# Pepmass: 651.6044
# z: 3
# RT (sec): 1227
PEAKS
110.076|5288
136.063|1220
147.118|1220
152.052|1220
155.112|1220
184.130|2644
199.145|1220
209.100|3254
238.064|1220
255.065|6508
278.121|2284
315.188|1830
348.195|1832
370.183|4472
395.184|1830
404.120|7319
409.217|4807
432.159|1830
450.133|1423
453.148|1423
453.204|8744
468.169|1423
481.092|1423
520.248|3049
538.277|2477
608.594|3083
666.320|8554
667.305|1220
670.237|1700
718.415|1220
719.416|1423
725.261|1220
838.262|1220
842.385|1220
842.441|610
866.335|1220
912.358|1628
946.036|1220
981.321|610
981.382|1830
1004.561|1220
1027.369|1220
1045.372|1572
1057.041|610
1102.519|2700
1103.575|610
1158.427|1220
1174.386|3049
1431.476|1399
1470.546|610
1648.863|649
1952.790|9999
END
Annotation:
- b2, 209.10
- b3-H2O, 278.12
- b4, 409.22
- b5-H2O, 520.25
- b6, 666.32
- b10^2+, 725.26
- y5, 912.36
- y7, 1174.39
- precursor, 1952.79
Likeliest peptide: HASIEQIDM[Oxidation]C[Glutathione]EIDK
Estimated confidence: 30%
Measured neutral mass: 1951.791 Da

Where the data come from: The sample was prepared from Arabidopsis thaliana. enzyme=trypsin. The instrument in this experiment was TripleTOF 5600.